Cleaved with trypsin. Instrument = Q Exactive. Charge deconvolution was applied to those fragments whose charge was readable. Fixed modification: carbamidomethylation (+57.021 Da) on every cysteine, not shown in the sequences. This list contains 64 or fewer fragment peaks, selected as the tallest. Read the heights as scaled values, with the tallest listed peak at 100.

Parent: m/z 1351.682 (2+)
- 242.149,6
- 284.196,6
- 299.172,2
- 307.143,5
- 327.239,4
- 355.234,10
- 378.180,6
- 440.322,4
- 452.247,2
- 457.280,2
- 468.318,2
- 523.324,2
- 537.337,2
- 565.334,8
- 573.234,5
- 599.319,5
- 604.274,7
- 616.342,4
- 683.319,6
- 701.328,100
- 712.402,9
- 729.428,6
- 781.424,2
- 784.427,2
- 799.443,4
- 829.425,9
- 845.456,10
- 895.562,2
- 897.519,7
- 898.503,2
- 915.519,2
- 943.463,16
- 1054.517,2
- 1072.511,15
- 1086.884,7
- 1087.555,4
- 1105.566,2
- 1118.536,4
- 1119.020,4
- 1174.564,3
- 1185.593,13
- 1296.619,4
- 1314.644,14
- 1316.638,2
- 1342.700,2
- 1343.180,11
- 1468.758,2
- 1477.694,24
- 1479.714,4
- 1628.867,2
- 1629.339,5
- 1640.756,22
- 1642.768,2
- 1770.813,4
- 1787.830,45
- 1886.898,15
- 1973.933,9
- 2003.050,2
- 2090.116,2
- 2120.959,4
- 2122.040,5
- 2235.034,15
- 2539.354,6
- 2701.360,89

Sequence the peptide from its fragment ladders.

Given a precursor m/z of 1351.682 and a charge of 2+, the neutral mass equals 2701.349 Da.

y series read C-terminus first; origin at water plus a proton (19.018):
y2 307.143: +288.125 = a mass that would fit C(+57.02) + K
y3 378.180: +71.037 = A
y5 604.274: +226.094 = a mass that would fit E + P
y6 701.328: +97.054 = P
y7 829.425: +128.097 = K
y8 943.463: +114.038 = N
y9 1072.511: +129.048 = E
y10 1185.593: +113.082 = L/I
y11 1314.644: +129.051 = E
y12 1477.694: +163.050 = Y
y13 1640.756: +163.062 = Y
y14 1787.830: +147.074 = F
y15 1886.898: +99.068 = V
y16 1973.933: +87.035 = S
y18 2235.034: +261.101 = a mass that would fit F + N
Last y -> MH+ (whole peptide): 467.32 = unidentified residues

b ladder, starting at 1.007 for a proton, read from the N-terminus:
b? 284.196: +283.189 = unidentified residues
b? 355.234: +71.038 = A
b? 468.318: +113.084 = L/I
b? 729.428: +261.110 = a mass that would fit F + N
b? 915.519: +186.091 = a mass that would fit W, or S + V

What the steps support is [gap 283.189]AL[gap 261.110]SVFYYELENKP[gap 226.094]A[gap 288.125]; they leave the rest open. Each L may be isoleucine.

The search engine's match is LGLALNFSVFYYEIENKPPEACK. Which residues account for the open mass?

283.189: LGL, 283.190 by calculation
261.110: NF, 261.111 by calculation
226.094: PE, 226.095 by calculation
288.125: C(+57.02)K, 288.126 by calculation
The whole peptide comes to 2701.346 Da, against 2701.349 measured.

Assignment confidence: 99%
Ion assignments: 307.143 is y2; 378.180 is y3; 604.274 is y5; 701.328 is y6; 829.425 is y7; 943.463 is y8; 1072.511 is y9; 1185.593 is y10; 1314.644 is y11; 1477.694 is y12; 1640.756 is y13; 1787.830 is y14; 1886.898 is y15; 1973.933 is y16; 2235.034 is y18; 1174.564 is y19 2+; 284.196 is b3; 355.234 is b4; 468.318 is b5; 729.428 is b7; 915.519 is b9; 683.319 is y6-H2O; 1296.619 is y11-H2O; 1770.813 is y14-NH3; 565.334 is b6-NH3; 712.402 is b7-NH3; 799.443 is b8-NH3; 897.519 is b9-H2O; 898.503 is b9-NH3; 327.239 is a4; 440.322 is a5; 1343.180 is parent-NH3 2+; 242.149 is internal GLA; 299.172 is internal ALN; 452.247 is internal KPPE